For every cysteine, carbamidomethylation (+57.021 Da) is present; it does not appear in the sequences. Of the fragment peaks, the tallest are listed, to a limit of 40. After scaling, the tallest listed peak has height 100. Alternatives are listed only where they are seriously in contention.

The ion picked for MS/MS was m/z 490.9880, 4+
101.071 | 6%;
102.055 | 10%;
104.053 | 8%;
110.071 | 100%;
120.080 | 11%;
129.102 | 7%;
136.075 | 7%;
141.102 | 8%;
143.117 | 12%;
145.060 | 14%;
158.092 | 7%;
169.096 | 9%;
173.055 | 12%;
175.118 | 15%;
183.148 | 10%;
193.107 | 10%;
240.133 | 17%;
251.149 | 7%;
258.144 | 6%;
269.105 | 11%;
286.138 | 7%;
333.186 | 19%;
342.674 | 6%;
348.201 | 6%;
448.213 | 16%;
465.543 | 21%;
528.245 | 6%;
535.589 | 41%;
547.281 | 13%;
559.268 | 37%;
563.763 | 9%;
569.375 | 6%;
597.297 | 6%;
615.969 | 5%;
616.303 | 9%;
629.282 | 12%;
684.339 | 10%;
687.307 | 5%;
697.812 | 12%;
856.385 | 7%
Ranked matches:
1. N[Deamidated]GLAPLHMAAQGDHVDSAR | 98%
Modifications: deamidation on N1 | Elemental formula: C81H129N27O28S | Theoretical neutral mass: 1959.9221 Da | Share of listed intensity explained: 81% | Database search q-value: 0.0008 | Neutral mass: 1959.923 Da | Order taken from the database: P5-L6, A10-Q11, G12-D13, S17-A18
Marked peaks:
ion	m/z
y1	175.118
y3	333.186
y4	448.213
y5	547.281
y6	684.339
y6^2+	342.674
y8	856.385
y10^2+	528.245
y11^2+	563.763
y12^2+	629.282
y13^2+	697.812
y13^3+	465.543
y15^3+	535.589
y16^3+	559.268
y18^3+	615.969
b2	173.055
b3	286.138
y1-NH3	158.092
a2	145.060
a3	258.144
AP-CO internal	141.102
AP internal	169.096
LH internal	251.149
HM internal	269.105
PLH internal	348.201
Imm-Q	101.071
Imm-M	104.053
Imm-H	110.071
y18^3+ iso1	616.303

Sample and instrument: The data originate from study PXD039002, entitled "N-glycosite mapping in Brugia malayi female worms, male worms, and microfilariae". The sample comes from Brugia malayi. Sample details: material: whole worms; time: adult male; treatment: PNGase F deglycosylation in 18O water; extract: total tryptic peptides (no enrichment). Proteins were proteolysed with trypsin. The measurements were made on Q Exactive.